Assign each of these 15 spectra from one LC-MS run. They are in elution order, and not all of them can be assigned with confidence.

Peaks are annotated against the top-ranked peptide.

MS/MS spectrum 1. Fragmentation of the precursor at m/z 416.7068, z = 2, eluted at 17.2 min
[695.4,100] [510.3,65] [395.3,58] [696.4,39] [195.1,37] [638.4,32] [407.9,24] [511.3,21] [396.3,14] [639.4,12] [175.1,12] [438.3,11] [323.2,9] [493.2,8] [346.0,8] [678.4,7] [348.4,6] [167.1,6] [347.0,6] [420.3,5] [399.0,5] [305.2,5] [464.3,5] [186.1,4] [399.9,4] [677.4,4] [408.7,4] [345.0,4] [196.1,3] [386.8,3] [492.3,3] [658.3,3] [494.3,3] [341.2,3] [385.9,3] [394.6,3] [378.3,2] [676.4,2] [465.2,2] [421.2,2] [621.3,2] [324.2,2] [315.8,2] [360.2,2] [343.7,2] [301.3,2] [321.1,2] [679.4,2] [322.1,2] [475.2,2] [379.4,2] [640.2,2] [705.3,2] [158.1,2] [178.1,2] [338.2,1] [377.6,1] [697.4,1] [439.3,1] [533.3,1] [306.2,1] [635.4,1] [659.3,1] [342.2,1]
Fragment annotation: y_1+ +R = 175.1, y_3+ +GY = 395.3, y_4+ +N[Deamidated] = 510.3, y_5+ +K = 638.4, y_6+ +G = 695.4, y_6++ = 348.4, b_2+ +HG = 195.1, b_3+ +K = 323.2, b_4+ +N[Deamidated] = 438.3, b_6+ +GY = 658.3, y_3-NH3+ = 378.3, y_4-NH3+ = 493.2, y_5-NH3+ = 621.3, y_6-H2O+ = 677.4, y_6-NH3+ = 678.4, b_3-H2O+ = 305.2, b_4-H2O+ = 420.3, a_2+ = 167.1, precursor-H2O++ = 407.9, y_3+ 13C = 396.3, b_4+ 13C = 439.3, y_4-NH3+ 13C = 494.3, y_4+ 13C = 511.3, y_5+ 13C = 639.4, b_6+ 13C = 659.3, y_6-NH3+ 13C = 679.4, y_6+ 13C = 696.4
Peptide: HGKN[Deamidated]GYR [99%]
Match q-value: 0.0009; Neutral mass: 831.399 Da

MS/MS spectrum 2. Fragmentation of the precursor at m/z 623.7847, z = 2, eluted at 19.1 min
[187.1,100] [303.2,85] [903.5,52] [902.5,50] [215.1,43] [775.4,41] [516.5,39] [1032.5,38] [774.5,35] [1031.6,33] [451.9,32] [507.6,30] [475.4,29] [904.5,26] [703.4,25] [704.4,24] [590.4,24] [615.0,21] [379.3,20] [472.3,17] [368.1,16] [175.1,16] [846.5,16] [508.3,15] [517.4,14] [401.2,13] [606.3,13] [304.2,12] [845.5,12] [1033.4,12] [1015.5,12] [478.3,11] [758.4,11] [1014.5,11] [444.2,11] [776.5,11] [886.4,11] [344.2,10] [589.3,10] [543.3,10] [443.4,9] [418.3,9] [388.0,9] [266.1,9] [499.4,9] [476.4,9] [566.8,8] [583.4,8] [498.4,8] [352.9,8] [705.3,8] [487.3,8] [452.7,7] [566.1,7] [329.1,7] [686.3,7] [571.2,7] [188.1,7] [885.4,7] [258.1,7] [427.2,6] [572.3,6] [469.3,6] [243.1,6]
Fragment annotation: y_1+ +R = 175.1, y_2+ +K = 303.2, y_3+ +D = 418.3, y_4+ +G = 475.4, y_5+ +N[Deamidated] = 590.4, y_6+ +N = 704.4, y_6++ = 352.9, y_7+ +A = 775.4, y_8+ +A = 846.5, y_9+ +G = 903.5, y_10+ +E = 1032.5, b_2+ +DV = 215.1, b_3+ +E = 344.2, b_4+ +G = 401.2, b_5+ +A = 472.3, b_6+ +A = 543.3, y_6-H2O+ = 686.3, y_7-NH3+ = 758.4, y_9-H2O+ = 885.4, y_9-NH3+ = 886.4, y_10-H2O+ = 1014.5, y_10-NH3+ = 1015.5, a_2+ = 187.1, a_5+ = 444.2, precursor-H2O++ = 615.0, y_4+ 13C = 476.4, y_6+ 13C = 705.3, y_7+ 13C = 776.5, y_9+ 13C = 904.5, y_10+ 13C = 1033.4
Peptide: DVEGAANN[Deamidated]GDKR [70%]; DVEGAAN[Deamidated]NGDKR [25%]
Neutral mass: 1245.555 Da

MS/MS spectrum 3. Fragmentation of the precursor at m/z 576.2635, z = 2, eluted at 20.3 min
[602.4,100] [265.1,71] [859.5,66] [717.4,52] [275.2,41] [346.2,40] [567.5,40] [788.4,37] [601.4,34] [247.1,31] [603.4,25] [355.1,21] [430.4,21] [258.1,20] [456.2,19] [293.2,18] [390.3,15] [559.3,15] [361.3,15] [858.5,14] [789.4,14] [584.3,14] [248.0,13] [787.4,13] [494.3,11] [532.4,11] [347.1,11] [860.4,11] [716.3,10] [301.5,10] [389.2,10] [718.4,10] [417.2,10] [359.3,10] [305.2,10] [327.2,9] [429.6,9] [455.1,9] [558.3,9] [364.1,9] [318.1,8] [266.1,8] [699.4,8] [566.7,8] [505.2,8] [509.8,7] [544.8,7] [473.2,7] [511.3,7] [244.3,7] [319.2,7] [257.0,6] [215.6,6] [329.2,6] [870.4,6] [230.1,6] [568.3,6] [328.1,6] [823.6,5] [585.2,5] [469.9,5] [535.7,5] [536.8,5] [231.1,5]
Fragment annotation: y_3+ +N[Deamidated]KK = 390.3, y_4+ +D = 505.2, y_5+ +P = 602.4, y_6+ +D = 717.4, y_6++ = 359.3, y_7+ +A = 788.4, y_8+ +A = 859.5, y_8++ = 430.4, b_2+ +EY = 293.2, b_3+ +A = 364.1, y_5-H2O+ = 584.3, y_6-H2O+ = 699.4, b_3-H2O+ = 346.2, b_4-H2O+ = 417.2, a_2+ = 265.1, y_2+ or b_2-H2O+ = 275.2, precursor-H2O++ = 567.5, y_5-H2O+ 13C = 585.2, y_5+ 13C = 603.4, y_6+ 13C = 718.4, y_7+ 13C = 789.4
Peptide: EYAADPDN[Deamidated]KK [98%]
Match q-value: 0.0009; Neutral mass: 1150.512 Da

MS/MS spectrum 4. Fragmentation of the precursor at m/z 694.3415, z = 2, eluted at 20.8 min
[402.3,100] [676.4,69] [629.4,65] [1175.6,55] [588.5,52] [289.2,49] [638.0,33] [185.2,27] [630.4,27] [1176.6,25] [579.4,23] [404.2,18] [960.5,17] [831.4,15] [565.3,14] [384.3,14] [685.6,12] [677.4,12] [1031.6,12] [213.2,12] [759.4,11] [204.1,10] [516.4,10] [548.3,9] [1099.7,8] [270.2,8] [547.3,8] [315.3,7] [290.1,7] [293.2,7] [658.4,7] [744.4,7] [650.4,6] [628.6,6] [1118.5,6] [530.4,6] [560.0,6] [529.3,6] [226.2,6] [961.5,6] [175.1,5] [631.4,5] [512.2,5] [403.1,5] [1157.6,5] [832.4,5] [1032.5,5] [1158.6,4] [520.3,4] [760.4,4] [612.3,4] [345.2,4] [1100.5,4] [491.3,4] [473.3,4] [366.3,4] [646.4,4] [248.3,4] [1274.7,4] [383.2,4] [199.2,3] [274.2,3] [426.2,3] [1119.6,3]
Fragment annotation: y_1+ +R = 175.1, y_2+ +N = 289.2, y_3+ +N[Deamidated] = 404.2, y_5+ +PK = 629.4, y_6+ +D = 744.4, y_7+ +S = 831.4, y_8+ +E = 960.5, y_9+ +A = 1031.6, y_9++ = 516.4, y_10+ +S = 1118.5, y_10++ = 560.0, y_11+ +G = 1175.6, y_11++ = 588.5, y_12+ +V = 1274.7, y_12++ = 638.0, b_2+ +IV = 213.2, b_3+ +G = 270.2, b_8+ = 759.4, b_11+ +PKN[Deamidated] = 1099.7, y_5-NH3+ = 612.3, y_11-H2O+ = 1157.6, y_11-H2O++ = 579.4, a_2+ = 185.2, a_6+ = 529.3, precursor-H2O++ = 685.6, y_5+ 13C = 630.4, b_8+ 13C = 760.4, y_7+ 13C = 832.4, y_8+ 13C = 961.5, y_9+ 13C = 1032.5, y_10+ 13C = 1119.6, y_11+ 13C = 1176.6
Peptide: IVGSAESDPKN[Deamidated]NR [95%]
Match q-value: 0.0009; Neutral mass: 1386.668 Da

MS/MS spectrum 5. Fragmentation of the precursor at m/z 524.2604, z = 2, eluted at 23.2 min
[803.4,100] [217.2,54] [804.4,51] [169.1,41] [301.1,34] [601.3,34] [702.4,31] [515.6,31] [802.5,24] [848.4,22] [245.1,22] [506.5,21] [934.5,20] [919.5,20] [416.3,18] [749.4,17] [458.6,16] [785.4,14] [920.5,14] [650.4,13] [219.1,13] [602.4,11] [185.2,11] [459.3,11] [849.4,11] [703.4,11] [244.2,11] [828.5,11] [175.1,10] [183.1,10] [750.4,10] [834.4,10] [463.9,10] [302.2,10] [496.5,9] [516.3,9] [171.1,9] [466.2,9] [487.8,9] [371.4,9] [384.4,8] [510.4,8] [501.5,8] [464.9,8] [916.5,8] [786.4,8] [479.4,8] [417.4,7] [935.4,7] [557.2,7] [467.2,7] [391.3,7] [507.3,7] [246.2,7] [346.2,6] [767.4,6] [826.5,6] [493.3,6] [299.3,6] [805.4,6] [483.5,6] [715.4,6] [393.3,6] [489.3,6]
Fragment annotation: y_2+ +PK = 244.2, y_3+ +G = 301.1, y_4+ +N[Deamidated] = 416.3, y_6+ +GQ = 601.3, y_7+ +T = 702.4, y_8+ +T = 803.4, y_9+ +M = 934.5, b_2+ +LM = 245.1, b_3+ +T = 346.2, y_8-H2O+ = 785.4, y_9-H2O+ = 916.5, a_2+ = 217.2, precursor-H2O++ = 515.6, y_4+ 13C = 417.4, y_6+ 13C = 602.4, y_7+ 13C = 703.4, y_9+ 13C = 935.4
Peptide: LMTTGQN[Deamidated]GPK [95%]
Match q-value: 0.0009; Neutral mass: 1046.506 Da

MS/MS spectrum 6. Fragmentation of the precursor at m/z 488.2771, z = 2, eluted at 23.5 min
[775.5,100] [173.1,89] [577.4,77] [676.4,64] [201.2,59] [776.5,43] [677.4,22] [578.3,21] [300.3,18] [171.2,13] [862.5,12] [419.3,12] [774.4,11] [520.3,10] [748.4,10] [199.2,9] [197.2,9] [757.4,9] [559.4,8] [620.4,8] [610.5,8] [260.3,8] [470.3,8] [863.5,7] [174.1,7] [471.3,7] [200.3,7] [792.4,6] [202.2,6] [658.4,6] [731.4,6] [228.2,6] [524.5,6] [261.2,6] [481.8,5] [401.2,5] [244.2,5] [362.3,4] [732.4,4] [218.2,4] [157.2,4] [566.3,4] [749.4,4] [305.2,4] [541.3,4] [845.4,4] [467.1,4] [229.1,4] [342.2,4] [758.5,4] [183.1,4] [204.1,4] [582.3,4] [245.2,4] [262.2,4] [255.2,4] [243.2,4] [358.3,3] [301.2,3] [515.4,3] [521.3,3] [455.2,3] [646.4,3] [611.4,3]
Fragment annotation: y_2+ +GK = 204.1, y_3+ +T = 305.2, y_4+ +G = 362.3, y_5+ +G = 419.3, y_6+ +T = 520.3, y_7+ +G = 577.4, y_8+ +V = 676.4, y_9+ +V = 775.5, b_2+ +TV = 201.2, b_3+ +V = 300.3, y_5-H2O+ = 401.2, y_7-H2O+ = 559.4, y_8-H2O+ = 658.4, y_9-H2O+ = 757.4, b_2-H2O+ = 183.1, a_2+ = 173.1, y_6+ 13C = 521.3, y_7+ 13C = 578.3, y_8+ 13C = 677.4, y_9+ 13C = 776.5
Peptide: TVVVGTGGTGK [99%]
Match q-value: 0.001; Neutral mass: 974.540 Da

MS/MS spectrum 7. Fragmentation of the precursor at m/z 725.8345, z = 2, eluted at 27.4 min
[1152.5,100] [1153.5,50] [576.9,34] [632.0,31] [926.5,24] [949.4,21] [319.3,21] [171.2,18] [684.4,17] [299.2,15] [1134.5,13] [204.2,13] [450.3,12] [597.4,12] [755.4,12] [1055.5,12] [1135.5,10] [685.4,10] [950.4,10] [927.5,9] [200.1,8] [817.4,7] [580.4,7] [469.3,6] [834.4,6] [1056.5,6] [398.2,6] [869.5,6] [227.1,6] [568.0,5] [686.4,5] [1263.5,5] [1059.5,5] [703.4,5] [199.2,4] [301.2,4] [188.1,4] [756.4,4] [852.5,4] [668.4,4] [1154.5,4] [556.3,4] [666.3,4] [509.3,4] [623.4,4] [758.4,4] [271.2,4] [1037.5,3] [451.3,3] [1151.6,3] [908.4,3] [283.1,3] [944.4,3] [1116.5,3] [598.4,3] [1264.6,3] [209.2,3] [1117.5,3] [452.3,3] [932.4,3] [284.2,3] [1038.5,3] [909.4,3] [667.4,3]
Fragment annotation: y_2+ +GK = 204.2, y_3+ +N[Deamidated] = 319.3, y_4+ +M = 450.3, y_5+ +F = 597.4, y_6+ +S = 684.4, y_7+ +A = 755.4, y_8+ +N = 869.5, y_9+ +G = 926.5, y_10+ +E = 1055.5, y_11+ +P = 1152.5, y_11++ = 576.9, b_2+ +VA = 171.2, b_3+ +Q = 299.2, y_3-H2O+ = 301.2, y_5-NH3+ = 580.4, y_6-H2O+ = 666.3, y_8-NH3+ = 852.5, y_9-H2O+ = 908.4, y_10-H2O+ = 1037.5, y_11-H2O+ = 1134.5, y_12-NH3+ = 1263.5, y_12-H2O++ = 632.0, a_3+ = 271.2, y_4+ 13C = 451.3, y_5+ 13C = 598.4, y_7+ 13C = 756.4, y_9+ 13C = 927.5, y_10+ 13C = 1056.5, y_11+ 13C = 1153.5, y_12-NH3+ 13C = 1264.6
Peptide: VAQPEGNASFMN[Deamidated]GK [99%]
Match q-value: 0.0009; Neutral mass: 1449.654 Da

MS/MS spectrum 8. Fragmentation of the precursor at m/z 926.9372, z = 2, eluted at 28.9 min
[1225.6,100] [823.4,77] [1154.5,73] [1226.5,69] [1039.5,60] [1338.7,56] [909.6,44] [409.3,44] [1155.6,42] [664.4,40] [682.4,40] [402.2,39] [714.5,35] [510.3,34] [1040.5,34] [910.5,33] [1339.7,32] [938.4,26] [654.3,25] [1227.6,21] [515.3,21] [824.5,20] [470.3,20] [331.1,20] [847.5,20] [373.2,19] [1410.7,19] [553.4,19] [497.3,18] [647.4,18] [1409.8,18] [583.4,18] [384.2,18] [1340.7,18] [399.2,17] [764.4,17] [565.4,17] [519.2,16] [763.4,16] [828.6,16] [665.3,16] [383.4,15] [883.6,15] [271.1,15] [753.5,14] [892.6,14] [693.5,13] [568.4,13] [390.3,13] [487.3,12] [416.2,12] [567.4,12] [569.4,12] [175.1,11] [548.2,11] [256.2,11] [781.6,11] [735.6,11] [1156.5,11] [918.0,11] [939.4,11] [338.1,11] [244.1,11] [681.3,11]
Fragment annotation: y_1+ +R = 175.1, y_2+ +Y = 338.1, y_4+ +QS = 553.4, y_7+ +GNV = 823.4, y_8+ +N[Deamidated] = 938.4, y_9+ +T = 1039.5, y_10+ +D = 1154.5, y_11+ +A = 1225.6, y_12+ +L = 1338.7, y_13+ +A = 1409.8, b_4+ = 373.2, b_6+ +AA = 515.3, b_6-H2O+ = 497.3, b_8-H2O+ = 681.3, b_15-H2O+ = 1410.7, a_5+ = 416.2, a_6+ = 487.3, precursor-H2O++ = 918.0, y_7+ 13C = 824.5, y_8+ 13C = 939.4, y_9+ 13C = 1040.5, y_10+ 13C = 1155.6, y_11+ 13C = 1226.5, y_12+ 13C = 1339.7
Peptide: LSGDAALADTN[Deamidated]GNVQSYR [95%]
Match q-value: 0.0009; Neutral mass: 1851.860 Da

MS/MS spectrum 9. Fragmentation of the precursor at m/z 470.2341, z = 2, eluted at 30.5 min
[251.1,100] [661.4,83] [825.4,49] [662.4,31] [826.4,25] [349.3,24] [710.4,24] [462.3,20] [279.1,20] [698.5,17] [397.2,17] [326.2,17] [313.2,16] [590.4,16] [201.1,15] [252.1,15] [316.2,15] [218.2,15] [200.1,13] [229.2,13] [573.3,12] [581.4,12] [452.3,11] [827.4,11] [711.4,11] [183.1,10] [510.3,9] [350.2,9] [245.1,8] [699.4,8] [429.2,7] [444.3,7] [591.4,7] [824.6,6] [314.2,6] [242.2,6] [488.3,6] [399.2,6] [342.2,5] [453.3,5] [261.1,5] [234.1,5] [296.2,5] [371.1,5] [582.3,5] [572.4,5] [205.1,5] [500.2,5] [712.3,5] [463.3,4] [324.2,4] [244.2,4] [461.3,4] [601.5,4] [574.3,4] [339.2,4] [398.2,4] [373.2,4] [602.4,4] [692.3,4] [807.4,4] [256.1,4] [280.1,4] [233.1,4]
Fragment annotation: y_2+ +AK = 218.2, y_3+ +M = 349.3, y_4+ +I = 462.3, y_5+ +Q = 590.4, y_6+ +A = 661.4, y_7+ +Y = 824.6, b_2+ +N[Deamidated]Y = 279.1, b_3+ +A = 350.2, y_2-H2O+ = 200.1, y_2-NH3+ = 201.1, y_4-H2O+ = 444.3, y_5-H2O+ = 572.4, y_7-NH3+ = 807.4, b_2-H2O+ = 261.1, a_2+ = 251.1, b_5-H2O+ or y_5-NH3+ = 573.3, y_4+ 13C = 463.3, y_6+ 13C = 662.4
Peptide: N[Deamidated]YAQIMAK [98%]
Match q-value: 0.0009; Neutral mass: 938.454 Da

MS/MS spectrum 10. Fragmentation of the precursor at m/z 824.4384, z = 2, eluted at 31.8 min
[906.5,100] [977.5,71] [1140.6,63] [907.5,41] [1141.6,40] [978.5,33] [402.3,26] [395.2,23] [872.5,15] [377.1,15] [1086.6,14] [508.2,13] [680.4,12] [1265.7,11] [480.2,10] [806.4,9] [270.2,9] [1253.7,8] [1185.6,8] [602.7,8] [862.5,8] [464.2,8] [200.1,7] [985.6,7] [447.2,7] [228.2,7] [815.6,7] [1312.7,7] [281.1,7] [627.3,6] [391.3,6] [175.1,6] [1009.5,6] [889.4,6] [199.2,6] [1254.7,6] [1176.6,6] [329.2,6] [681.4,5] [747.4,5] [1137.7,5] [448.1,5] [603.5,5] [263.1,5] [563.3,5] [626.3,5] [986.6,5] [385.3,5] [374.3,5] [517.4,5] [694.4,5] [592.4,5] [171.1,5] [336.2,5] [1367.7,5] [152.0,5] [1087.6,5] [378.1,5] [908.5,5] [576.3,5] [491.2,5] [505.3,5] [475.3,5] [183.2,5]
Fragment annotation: y_3+ +VQK = 374.3, y_4+ +T = 475.3, y_5+ +T = 576.3, y_7+ +GN = 747.4, y_8+ +N[Deamidated] = 862.5, y_9+ +F = 1009.5, y_9++ = 505.3, y_11+ +GA = 1137.7, y_13+ +GA = 1265.7, b_2+ +VV = 199.2, b_3+ +A = 270.2, a_2+ = 171.1, precursor-H2O++ = 815.6
Peptide: VVAIGAGAFN[Deamidated]GNTTVQK [85%]
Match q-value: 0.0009; Neutral mass: 1646.862 Da

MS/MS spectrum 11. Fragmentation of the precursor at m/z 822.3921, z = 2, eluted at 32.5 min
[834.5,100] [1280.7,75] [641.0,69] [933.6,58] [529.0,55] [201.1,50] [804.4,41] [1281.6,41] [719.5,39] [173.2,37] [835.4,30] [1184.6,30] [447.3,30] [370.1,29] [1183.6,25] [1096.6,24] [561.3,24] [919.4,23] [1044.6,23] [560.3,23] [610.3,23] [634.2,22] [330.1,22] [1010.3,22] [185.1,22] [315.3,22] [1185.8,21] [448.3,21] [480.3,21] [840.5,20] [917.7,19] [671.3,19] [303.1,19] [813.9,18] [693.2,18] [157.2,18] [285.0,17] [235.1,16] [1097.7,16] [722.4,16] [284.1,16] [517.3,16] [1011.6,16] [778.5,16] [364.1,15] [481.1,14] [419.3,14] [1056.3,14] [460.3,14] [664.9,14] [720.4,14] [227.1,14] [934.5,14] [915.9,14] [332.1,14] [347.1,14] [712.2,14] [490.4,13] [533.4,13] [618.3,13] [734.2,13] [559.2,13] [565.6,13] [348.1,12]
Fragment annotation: y_3+ +EAK = 347.1, y_4+ +L = 460.3, y_7+ +GSD = 719.5, y_8+ +N[Deamidated] = 834.5, y_9+ +V = 933.6, y_10+ +Y = 1096.6, y_11+ +S = 1183.6, y_12+ +P = 1280.7, y_12++ = 641.0, y_13++ +Y = 722.4, b_2+ +SL = 201.1, b_3+ +Y = 364.1, b_11+ = 1184.6, a_2+ = 173.2, y_7+ 13C = 720.4, y_8+ 13C = 835.4, y_9+ 13C = 934.5, y_10+ 13C = 1097.7, b_11+ 13C = 1185.8, y_12+ 13C = 1281.6
Peptide: SLYPSYVN[Deamidated]GSDLEAK [95%]
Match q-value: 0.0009; Neutral mass: 1642.770 Da

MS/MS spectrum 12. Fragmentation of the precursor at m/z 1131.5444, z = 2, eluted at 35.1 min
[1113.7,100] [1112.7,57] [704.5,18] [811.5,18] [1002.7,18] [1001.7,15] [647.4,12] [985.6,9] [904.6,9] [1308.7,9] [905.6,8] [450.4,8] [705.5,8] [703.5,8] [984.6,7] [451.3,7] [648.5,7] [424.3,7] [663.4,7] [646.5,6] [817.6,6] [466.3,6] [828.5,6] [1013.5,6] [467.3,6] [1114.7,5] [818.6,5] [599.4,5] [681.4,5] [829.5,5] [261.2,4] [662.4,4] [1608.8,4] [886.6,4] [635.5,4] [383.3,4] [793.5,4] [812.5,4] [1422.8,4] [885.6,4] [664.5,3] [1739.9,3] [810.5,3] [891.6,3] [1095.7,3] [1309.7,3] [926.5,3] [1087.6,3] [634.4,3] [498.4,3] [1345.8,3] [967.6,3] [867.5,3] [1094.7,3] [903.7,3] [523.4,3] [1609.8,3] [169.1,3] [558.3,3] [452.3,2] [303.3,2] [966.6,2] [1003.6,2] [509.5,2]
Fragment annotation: y_3+ +HVK = 383.3, y_4+ +N[Deamidated] = 498.4, y_5+ +T = 599.4, y_7+ +PD = 811.5, y_9+ +SD = 1013.5, y_10+ +V = 1112.7, y_12+ +PV = 1308.7, y_13+ +N = 1422.8, y_15+ +GE = 1608.8, y_16+ +M = 1739.9, y_18++ +YV = 1001.7, b_2+ +FL = 261.2, b_3+ +Y = 424.3, b_4+ +V = 523.4, y_7-H2O+ = 793.5, y_10-H2O+ = 1094.7, y_10-NH3+ = 1095.7, y_12+ 13C = 1309.7, y_15+ 13C = 1609.8
Peptide: FLYVMGENPVVSDPDTN[Deamidated]HVK [95%]
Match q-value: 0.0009; Neutral mass: 2261.074 Da

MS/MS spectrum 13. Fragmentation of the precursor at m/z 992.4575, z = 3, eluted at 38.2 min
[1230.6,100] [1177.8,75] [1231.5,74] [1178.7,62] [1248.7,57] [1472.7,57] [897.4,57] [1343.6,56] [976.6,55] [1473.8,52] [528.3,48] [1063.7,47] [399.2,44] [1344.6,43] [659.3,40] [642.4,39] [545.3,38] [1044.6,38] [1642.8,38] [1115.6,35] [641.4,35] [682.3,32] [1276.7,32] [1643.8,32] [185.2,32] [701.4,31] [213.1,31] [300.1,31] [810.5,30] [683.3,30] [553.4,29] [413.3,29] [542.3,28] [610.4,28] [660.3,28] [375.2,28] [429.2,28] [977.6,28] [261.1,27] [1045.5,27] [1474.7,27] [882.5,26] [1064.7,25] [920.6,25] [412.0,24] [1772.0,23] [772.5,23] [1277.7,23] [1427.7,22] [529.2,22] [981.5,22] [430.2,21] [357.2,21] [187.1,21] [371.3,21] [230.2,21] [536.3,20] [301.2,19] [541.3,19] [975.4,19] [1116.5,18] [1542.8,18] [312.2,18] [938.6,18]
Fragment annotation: y_3+ +EVK = 375.2, y_5+ +GL = 545.3, y_6+ +N = 659.3, y_7+ +L = 772.5, y_9+ +GF = 976.6, y_10+ +S = 1063.7, y_11+ +N = 1177.8, y_12+ +V = 1276.7, b_3+ +GGD = 230.2, b_8+ = 701.4, y_3-H2O+ = 357.2, y_5-NH3+ = 528.3, y_6-H2O+ = 641.4, y_6-NH3+ = 642.4, b_4-NH3+ = 312.2, b_6-H2O+ = 541.3, y_5-NH3+ 13C = 529.2, y_9+ 13C = 977.6, y_10+ 13C = 1064.7, y_11+ 13C = 1178.7, y_12+ 13C = 1277.7
Peptide: GGDVTEAAYTNTDSGEMVNSGFLNGLEVK [90%]
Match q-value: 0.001; Neutral mass: 2974.351 Da

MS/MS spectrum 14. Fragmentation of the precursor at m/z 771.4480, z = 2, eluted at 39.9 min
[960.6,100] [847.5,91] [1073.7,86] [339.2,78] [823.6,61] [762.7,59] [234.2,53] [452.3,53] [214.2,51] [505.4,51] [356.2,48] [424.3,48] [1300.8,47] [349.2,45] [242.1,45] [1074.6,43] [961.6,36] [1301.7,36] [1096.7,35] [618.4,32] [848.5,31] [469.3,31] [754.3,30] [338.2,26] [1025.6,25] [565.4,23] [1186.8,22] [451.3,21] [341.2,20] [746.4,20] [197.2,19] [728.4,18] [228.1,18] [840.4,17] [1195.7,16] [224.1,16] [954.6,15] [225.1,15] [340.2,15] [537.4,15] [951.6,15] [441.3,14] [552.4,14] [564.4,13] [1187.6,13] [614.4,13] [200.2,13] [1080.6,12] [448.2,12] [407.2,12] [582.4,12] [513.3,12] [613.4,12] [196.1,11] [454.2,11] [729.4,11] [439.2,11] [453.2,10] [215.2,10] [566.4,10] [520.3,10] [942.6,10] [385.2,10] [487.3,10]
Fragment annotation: y_2+ +SK = 234.2, y_3+ +N[Deamidated] = 349.2, y_4+ +V = 448.2, y_5+ +G = 505.4, y_6+ +L = 618.4, y_7+ +Q = 746.4, y_8+ +T = 847.5, y_8++ = 424.3, y_9+ +L = 960.6, y_10+ +L = 1073.7, y_10++ = 537.4, y_11+ +I = 1186.8, y_12+ +N = 1300.8, b_2+ +QL = 242.1, b_3+ +N = 356.2, b_4+ +I = 469.3, b_5+ +L = 582.4, y_5-H2O+ = 487.3, y_7-H2O+ = 728.4, b_2-H2O+ = 224.1, b_3-H2O+ = 338.2, b_3-NH3+ = 339.2, b_4-H2O+ = 451.3, b_4-NH3+ = 452.3, b_5-H2O+ = 564.4, b_5-NH3+ = 565.4, a_2+ = 214.2, a_4+ = 441.3, precursor-H2O++ = 762.7, b_4-NH3+ 13C = 453.2, b_5-NH3+ 13C = 566.4, y_8+ 13C = 848.5, y_9+ 13C = 961.6, y_10+ 13C = 1074.6, y_11+ 13C = 1187.6, y_12+ 13C = 1301.7
Peptide: QLNILLTQLGVN[Deamidated]SK [99%]
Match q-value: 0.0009; Neutral mass: 1540.881 Da

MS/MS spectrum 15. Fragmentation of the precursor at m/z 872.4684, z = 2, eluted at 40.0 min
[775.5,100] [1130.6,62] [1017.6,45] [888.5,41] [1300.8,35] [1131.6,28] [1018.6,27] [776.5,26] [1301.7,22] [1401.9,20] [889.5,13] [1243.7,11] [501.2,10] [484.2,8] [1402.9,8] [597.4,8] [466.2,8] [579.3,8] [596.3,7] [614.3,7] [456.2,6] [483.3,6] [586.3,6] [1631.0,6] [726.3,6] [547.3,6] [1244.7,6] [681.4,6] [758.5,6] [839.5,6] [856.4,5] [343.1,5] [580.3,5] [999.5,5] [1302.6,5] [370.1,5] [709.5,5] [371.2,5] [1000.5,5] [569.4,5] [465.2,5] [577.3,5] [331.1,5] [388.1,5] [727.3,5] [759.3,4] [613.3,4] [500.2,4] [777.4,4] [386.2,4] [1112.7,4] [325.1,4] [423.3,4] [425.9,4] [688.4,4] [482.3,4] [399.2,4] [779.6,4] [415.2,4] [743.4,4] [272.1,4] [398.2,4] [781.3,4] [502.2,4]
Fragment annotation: y_5+ = 547.3, y_7+ +PM = 775.5, y_8+ +I = 888.5, y_9+ +E = 1017.6, y_10+ +L = 1130.6, y_11+ +L = 1243.7, y_12+ +G = 1300.8, y_13+ +T = 1401.9, y_15+ +NN[Deamidated] = 1631.0, b_3+ +INN[Deamidated] = 343.1, b_5+ +TG = 501.2, b_6+ +L = 614.3, b_8+ +LE = 856.4, y_7-NH3+ = 758.5, y_9-H2O+ = 999.5, y_10-H2O+ = 1112.7, b_3-H2O+ = 325.1, b_5-H2O+ = 483.3, b_5-NH3+ = 484.2, b_6-H2O+ = 596.3, b_6-NH3+ = 597.4, b_7-H2O+ = 709.5, b_8-NH3+ = 839.5, a_6+ = 586.3, b_5+ 13C = 502.2, y_7+ 13C = 776.5, y_8+ 13C = 889.5, y_9+ 13C = 1018.6, y_10+ 13C = 1131.6, y_11+ 13C = 1244.7, y_12+ 13C = 1301.7, y_13+ 13C = 1402.9
Peptide: INN[Deamidated]TGLLEIPMGTTLR [50%]; IN[Deamidated]NTGLLEIPMGTTLR [45%]
Neutral mass: 1742.922 Da

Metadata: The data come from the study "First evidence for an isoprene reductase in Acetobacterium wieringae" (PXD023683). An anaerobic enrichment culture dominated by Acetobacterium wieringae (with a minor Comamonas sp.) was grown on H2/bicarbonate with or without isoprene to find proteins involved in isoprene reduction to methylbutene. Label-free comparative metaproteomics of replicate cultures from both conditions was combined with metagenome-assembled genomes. The peptides come from proteins digested with trypsin. Acquisition details: instrument Orbitrap Fusion Lumos, fragmentation HCD. Expect fragment mass errors of up to 0.5 m/z.